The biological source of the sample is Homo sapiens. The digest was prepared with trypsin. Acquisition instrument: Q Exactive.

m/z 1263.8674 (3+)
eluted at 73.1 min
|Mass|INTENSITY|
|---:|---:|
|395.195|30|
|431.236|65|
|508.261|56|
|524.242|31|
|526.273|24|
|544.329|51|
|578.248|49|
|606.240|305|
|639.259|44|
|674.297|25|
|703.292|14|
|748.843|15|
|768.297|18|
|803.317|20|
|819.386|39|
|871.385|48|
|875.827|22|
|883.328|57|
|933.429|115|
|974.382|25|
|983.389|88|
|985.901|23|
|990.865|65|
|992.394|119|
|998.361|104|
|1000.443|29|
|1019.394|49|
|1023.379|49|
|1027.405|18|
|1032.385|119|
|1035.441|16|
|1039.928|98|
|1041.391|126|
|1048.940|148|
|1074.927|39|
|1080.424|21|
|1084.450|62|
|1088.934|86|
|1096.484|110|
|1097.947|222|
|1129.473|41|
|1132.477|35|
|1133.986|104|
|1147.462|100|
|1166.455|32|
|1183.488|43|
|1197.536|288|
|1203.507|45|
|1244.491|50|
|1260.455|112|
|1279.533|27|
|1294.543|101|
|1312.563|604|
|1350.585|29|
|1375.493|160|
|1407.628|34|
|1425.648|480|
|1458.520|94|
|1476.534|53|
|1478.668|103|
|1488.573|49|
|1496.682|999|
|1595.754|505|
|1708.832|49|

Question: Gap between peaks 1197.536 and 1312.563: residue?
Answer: Spacing 115.027 -> aspartate (D), residue mass 115.027.

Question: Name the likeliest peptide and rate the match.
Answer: GRS(+79.97)PQPPAEEDEDDFDDTLVAIDTYNC(+57.02)DLHFK
Confidence in the match: 0.99

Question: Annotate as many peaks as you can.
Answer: 395.195 (int(PPAE)) | 431.236 (y3) | 508.261 (b5-H3PO4) | 544.329 (y4) | 578.248 (a5) | 606.240 (b5) | 639.259 (int(PPAEED)) | 703.292 (b6) | 748.843 (y12^2+) | 819.386 (y6) | 871.385 (b8) | 875.827 (b15^2+) | 933.429 (y7) | 983.389 (b9-NH3) | 990.865 (b17^2+) | 992.394 (b18-H3PO4^2+) | 1000.443 (b9) | 1032.385 (b18-H2O^2+) | 1041.391 (b18^2+) | 1048.940 (b19-H3PO4^2+) | 1088.934 (b19-H2O^2+) | 1096.484 (y8) | 1097.947 (b19^2+) | 1129.473 (b10) | 1133.986 (b21-H3PO4^2+) | 1147.462 (b20^2+) | 1197.536 (y9) | 1244.491 (b11) | 1294.543 (y10-H2O) | 1312.563 (y10) | 1407.628 (y11-H2O) | 1425.648 (y11) | 1478.668 (y12-H2O) | 1488.573 (b13) | 1496.682 (y12) | 1595.754 (y13) | 1708.832 (y14)